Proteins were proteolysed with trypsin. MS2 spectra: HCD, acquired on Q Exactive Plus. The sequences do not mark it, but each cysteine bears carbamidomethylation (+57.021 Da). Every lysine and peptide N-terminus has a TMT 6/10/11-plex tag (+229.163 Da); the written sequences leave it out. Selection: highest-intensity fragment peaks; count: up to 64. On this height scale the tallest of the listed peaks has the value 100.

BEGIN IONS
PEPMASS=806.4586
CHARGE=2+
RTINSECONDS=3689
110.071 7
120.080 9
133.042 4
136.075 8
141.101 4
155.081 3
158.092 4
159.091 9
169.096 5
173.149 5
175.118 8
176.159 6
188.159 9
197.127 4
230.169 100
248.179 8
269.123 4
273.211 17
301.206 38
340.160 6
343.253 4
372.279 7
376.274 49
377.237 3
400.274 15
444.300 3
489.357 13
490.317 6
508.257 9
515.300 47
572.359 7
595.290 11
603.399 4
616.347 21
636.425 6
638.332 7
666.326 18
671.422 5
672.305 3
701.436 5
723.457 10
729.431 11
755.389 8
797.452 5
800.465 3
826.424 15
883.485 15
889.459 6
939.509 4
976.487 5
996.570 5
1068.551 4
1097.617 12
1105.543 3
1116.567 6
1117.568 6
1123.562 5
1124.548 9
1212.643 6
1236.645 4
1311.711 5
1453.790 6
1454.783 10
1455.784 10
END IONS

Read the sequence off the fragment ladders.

Taking the precursor at m/z 806.4586 with its charge of 2+, we get a neutral mass of 1610.903 Da.

y ladder, read from the C-terminal end, beginning with water plus a proton (19.018):
y1 376.274: +357.256 = K(+229.16)
y2 489.357: +113.083 = L/I
y3 636.425: +147.068 = F
y4 723.457: +87.032 = S
y5 883.485: +160.028 = C(+57.02)
y6 996.570: +113.085 = L/I
y7 1097.617: +101.047 = T
y8 1212.643: +115.026 = D
y9 1311.711: +99.068 = V
The last y ion falls 300.20 short of MH+, which corresponds to A with the terminal +229.16

Take a proton (1.007) as the start and read the b series from the N-terminus:
b1 301.206: +300.199 = A with the terminal +229.16
b2 400.274: +99.068 = V
b3 515.300: +115.026 = D
b4 616.347: +101.047 = T
b5 729.431: +113.084 = L/I
b6 889.459: +160.028 = C(+57.02)
b7 976.487: +87.028 = S
b8 1123.562: +147.075 = F
b9 1236.645: +113.083 = L/I
Gap between the last b ion and the whole peptide (MH+, less water): 357.25 = K(+229.16)

Assigned peptide AVDTICSFLK, theoretical mass 1610.911 Da. These steps cannot tell L from I.

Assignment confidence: 0.99
Peak labels:
230.169  cleaved tag
376.274  y1
515.300  b3
301.206  b1
616.347  b4
273.211  a1
400.274  b2
883.485  y5
489.357  y2
1097.617  y7
729.431  b5
723.457  y4
120.080  Imm-F
372.279  a2
636.425  y3
889.459  b6
1212.643  y8
1123.562  b8
1311.711  y9
976.487  b7
797.452  prec-H2O²⁺
701.436  a5
996.570  y6
1236.645  b9
133.042  Imm-C(cam)
1105.543  b8-H2O